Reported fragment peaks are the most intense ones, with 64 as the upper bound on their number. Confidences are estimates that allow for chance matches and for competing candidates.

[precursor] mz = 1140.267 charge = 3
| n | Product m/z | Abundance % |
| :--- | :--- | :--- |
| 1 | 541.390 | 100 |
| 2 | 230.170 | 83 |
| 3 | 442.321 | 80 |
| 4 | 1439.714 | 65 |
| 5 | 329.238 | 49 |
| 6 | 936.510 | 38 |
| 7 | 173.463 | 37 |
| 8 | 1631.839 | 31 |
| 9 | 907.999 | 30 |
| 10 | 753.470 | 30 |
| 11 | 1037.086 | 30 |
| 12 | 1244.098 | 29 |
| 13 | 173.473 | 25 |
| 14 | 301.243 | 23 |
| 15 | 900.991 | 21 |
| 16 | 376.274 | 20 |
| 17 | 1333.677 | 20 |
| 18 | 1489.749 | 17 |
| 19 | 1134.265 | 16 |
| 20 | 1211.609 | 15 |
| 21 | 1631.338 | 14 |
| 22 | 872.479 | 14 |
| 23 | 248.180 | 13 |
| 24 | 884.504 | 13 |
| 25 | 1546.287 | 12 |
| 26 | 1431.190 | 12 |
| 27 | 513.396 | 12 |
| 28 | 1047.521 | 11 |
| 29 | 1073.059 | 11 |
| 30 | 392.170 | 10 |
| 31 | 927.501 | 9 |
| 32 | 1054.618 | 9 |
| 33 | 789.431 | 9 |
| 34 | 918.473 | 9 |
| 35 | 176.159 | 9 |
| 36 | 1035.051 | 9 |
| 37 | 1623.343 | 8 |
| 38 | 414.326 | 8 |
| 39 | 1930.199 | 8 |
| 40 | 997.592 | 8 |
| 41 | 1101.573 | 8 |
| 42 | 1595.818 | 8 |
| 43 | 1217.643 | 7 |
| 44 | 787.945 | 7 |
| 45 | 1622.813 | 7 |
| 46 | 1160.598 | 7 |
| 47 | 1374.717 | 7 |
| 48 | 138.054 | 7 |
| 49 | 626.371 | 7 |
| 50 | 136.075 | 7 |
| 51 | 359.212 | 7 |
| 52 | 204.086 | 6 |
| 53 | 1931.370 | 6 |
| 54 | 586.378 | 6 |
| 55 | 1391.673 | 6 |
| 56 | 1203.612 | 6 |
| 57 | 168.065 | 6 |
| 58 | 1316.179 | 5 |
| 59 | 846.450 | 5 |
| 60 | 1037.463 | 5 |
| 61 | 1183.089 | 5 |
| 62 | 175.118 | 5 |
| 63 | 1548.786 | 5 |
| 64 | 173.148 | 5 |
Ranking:
- (+229.16)-VIVPDMLGYGGTD(+57.02)APEK(+229.16)LEEYSYK(+229.16) (45%)
- (+229.16)-VIVPDMLGYGGTDAPE(+57.02)K(+229.16)LEEYSYK(+229.16) (25%)
Precursor neutral mass: 3417.779 Da
Peaks accounted for, assuming the first:
541.39 b3
230.17 tag ion
442.32 b2
1439.71 y21 2+
329.24 b1
908.00 y11 2+
753.47 b5
301.24 a1
376.27 y1
1333.68 y19 2+
1134.27 precursor-H2O 3+
1211.61 y17 2+
872.48 y10 2+
884.50 b6
1431.19 y21-NH3 2+
513.40 a3
1047.52 y6
1073.06 y14 2+
1054.62 b8
789.43 y4
918.47 y5
414.33 a2
997.59 b7
1101.57 y15 2+
1160.60 y7
626.37 y3
136.08 imm Y
1183.09 y16 2+

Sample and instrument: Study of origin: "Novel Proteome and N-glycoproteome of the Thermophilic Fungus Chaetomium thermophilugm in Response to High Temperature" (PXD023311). The material is from Thermochaetoides thermophila. Conditions of this sample: strain: CGMCC 3.17990; material: mycelium; medium: CCM medium; time: 3 days growth; temperature: 30, 50 and 55 °C mixed in one TMT set; fraction: 1. Proteins were digested with trypsin. Setup: Q Exactive Plus, HCD.